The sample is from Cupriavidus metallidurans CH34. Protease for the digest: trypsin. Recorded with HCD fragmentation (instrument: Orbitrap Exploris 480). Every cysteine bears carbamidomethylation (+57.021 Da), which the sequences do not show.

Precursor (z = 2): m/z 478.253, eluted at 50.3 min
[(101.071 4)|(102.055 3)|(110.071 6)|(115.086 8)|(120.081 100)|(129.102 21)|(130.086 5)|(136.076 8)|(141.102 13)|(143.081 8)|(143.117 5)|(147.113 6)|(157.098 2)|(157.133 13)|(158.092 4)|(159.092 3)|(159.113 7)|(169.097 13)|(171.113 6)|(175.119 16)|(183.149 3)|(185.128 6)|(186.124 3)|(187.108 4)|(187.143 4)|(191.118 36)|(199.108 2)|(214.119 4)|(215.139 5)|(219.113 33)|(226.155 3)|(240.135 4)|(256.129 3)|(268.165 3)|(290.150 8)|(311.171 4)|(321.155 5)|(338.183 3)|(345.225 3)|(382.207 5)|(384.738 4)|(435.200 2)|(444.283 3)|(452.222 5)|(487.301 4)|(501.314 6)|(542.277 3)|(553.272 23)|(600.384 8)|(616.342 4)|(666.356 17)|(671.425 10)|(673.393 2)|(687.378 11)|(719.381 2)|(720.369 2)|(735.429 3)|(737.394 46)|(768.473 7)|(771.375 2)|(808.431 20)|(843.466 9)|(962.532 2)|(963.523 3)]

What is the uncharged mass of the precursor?
That works out to 954.491 Da: (m/z − 1.00728) × 2.

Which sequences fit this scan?
FAALTNYR
How sure: secure
Alternative assignments: none

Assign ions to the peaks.
115.086  int AA-CO
120.081  immonium F
136.076  immonium Y
143.081  int AA
157.133  int AL-CO
158.092  y1-NH3
175.119  y1
185.128  int AL
187.143  int LT-CO
191.118  a2
215.139  int LT
219.113  b2
290.150  b3
321.155  y2-NH3
338.183  y2
435.200  y3-NH3
452.222  y3
553.272  y4
666.356  y5
719.381  y6-H2O
720.369  y6-NH3
737.394  y6
808.431  y7
Looks chimeric with: LGVAELQAR (2+, m/z 478.78): b2 171.113, y4 487.301, y5 616.342, y6 687.378, y8 843.466